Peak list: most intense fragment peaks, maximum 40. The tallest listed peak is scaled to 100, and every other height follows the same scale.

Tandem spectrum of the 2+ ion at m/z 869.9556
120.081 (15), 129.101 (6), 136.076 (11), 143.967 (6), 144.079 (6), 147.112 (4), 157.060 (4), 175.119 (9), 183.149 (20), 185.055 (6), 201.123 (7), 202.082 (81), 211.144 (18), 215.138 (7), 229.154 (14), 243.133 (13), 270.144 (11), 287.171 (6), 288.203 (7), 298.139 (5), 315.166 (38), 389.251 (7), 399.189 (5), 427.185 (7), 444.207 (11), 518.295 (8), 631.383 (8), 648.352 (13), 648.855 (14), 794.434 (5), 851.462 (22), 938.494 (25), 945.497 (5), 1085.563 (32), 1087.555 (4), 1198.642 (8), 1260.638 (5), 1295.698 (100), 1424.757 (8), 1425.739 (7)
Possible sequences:
1) SNLEPLFSGYIETLR | 99%
Formula: C79H123N19O25
Calculated monoisotopic mass: 1737.8938 Da
Matched intensity: 84%
Cleavages seen: 13 of 14
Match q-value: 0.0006
Protein: Keratin, type II cuticular Hb5 (KRT85, P78386)
Position in protein: 166-180
Taxon: Homo sapiens
Termini: one end was not made by the enzyme
Residues whose order the peaks leave open: S1-N2
Fragment ions:
  175.119 y1
  288.203 y2
  389.251 y3
  518.295 y4
  631.383 y5
  794.434 y6
  851.462 y7
  938.494 y8
  1085.563 y9
  1198.642 y10
  1295.698 y11
  648.352 y11^2
  202.082 b2
  315.166 b3
  444.207 b4
  185.055 b2-NH3
  298.139 b3-NH3
  427.185 b4-NH3
  287.171 a3
  183.149 PL-CO internal
  211.144 PL internal
  215.138 TL internal
  243.133 LE internal
  120.081 imm(F)
  136.076 imm(Y)
  648.855 y11^2 M+1

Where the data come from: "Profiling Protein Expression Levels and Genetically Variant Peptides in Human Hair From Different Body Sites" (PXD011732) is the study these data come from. Sample origin: Homo sapiens. Digest: trypsin. Instrument used: Q Exactive. Fragmentation used: HCD.